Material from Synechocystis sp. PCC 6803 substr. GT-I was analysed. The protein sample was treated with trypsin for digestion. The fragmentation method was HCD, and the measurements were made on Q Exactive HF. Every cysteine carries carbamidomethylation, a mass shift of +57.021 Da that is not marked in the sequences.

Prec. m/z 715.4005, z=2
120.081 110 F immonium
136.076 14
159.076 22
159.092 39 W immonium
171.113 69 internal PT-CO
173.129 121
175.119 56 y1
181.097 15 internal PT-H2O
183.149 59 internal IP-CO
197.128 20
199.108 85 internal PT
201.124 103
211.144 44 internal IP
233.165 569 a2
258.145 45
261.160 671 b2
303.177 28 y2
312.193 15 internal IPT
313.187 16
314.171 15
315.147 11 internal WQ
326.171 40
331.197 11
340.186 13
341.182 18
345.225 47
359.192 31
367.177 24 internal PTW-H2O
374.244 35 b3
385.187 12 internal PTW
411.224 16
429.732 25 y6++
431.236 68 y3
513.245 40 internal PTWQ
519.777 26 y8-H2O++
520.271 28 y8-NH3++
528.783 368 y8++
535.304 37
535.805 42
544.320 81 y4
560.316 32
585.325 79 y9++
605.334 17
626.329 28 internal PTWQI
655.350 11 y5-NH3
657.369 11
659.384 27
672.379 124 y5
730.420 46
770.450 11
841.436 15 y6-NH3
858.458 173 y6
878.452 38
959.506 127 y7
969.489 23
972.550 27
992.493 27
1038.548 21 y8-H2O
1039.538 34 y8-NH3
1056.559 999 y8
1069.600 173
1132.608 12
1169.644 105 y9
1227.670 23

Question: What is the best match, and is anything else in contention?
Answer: FIIPTWQIQQR
Match probability: 99%